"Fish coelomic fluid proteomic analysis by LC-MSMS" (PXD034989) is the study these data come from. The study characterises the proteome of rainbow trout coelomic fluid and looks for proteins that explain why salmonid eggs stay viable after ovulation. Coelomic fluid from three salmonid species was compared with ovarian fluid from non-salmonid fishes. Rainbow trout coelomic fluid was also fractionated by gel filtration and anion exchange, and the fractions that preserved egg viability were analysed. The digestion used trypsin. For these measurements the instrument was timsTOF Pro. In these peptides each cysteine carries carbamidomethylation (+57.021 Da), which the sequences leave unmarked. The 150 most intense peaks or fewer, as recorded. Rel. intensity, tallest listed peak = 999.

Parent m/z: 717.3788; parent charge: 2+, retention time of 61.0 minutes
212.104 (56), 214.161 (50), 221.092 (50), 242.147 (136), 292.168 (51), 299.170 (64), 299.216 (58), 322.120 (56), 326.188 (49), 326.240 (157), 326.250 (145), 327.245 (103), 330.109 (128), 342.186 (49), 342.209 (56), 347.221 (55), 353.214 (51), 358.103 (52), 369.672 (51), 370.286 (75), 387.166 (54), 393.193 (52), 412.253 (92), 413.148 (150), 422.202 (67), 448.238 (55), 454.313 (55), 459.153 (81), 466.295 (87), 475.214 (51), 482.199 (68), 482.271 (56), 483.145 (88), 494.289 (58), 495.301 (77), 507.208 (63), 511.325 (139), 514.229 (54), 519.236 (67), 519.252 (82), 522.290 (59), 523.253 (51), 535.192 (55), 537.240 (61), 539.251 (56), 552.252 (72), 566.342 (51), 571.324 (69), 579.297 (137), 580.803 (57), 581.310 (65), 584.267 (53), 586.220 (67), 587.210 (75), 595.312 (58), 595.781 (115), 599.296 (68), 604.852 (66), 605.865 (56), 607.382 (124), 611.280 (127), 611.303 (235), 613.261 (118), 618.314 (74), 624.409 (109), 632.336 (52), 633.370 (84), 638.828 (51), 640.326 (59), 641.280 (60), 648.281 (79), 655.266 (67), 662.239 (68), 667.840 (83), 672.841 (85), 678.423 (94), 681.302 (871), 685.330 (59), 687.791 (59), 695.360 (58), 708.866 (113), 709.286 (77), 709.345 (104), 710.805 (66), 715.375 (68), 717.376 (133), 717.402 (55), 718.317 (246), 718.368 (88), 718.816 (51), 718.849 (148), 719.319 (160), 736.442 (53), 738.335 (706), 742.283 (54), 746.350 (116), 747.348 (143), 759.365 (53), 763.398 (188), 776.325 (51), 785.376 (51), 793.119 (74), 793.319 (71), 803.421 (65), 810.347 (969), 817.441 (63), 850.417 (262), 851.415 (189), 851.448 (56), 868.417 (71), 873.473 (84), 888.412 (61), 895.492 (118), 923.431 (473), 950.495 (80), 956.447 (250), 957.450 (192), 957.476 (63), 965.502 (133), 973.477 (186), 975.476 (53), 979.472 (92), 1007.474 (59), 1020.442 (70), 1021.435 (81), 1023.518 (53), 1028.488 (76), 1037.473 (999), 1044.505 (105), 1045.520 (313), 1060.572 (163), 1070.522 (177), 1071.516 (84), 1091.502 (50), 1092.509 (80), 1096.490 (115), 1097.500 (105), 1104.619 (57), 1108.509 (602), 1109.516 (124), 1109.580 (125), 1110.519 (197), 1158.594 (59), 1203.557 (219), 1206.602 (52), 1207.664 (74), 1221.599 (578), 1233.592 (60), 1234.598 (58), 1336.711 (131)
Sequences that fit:
#1 VILANLEAMAM[Oxidation]NK | toss-up
#2 VILANLEAM[Oxidation]AMNK | toss-up
The peaks do not settle the modification site.
Observed mass: 1432.743 Da
Explained peaks for the leading candidate: 299.170: internal LAN | 326.240: b3 | 412.253: internal ILAN | 494.289: b5-NH3 | 511.325: b5 | 519.236: y9^2 | 607.382: b6-NH3 | 611.303: y11^2 | 624.409: b6 | 667.840: y12^2 | 681.302: y6 | 708.866: parent-NH3^2 | 717.376: parent^2 | 746.350: y7-CH4SO | 793.319: y7-NH3 | 810.347: y7 | 923.431: y8 | 973.477: y9-CH4SO | 1020.442: y9-NH3 | 1037.473: y9 | 1091.502: y10-NH3 | 1108.509: y10 | 1109.516: y10 M+1 | 1221.599: y11